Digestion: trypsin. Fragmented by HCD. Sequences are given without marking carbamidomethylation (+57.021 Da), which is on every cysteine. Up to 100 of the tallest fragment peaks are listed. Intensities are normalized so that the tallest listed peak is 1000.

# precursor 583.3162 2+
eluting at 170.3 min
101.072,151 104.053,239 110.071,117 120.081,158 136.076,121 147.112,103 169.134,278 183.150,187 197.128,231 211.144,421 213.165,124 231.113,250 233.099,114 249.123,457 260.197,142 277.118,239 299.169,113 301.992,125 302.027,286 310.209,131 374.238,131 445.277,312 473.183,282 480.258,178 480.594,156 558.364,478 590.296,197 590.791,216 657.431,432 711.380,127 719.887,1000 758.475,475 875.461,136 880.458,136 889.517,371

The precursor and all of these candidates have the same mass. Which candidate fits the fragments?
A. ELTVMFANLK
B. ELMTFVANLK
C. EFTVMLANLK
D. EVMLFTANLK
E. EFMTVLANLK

Candidate E. b and y ions matched in the spectrum: 4 for A, 4 for B, 7 for C, 4 for D and 9 for E.

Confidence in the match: firm
Explained peaks: {"immonium M": 104.05, "immonium F": 120.08, "y(1)": 147.11, "a(2)": 249.12, "y(2)": 260.20, "b(2)": 277.12, "LAN internal": 299.17, "y(3)": 374.24, "y(4)": 445.28, "y(5)": 558.36, "y(6)": 657.43, "y(7)": 758.48, "y(8)": 889.52}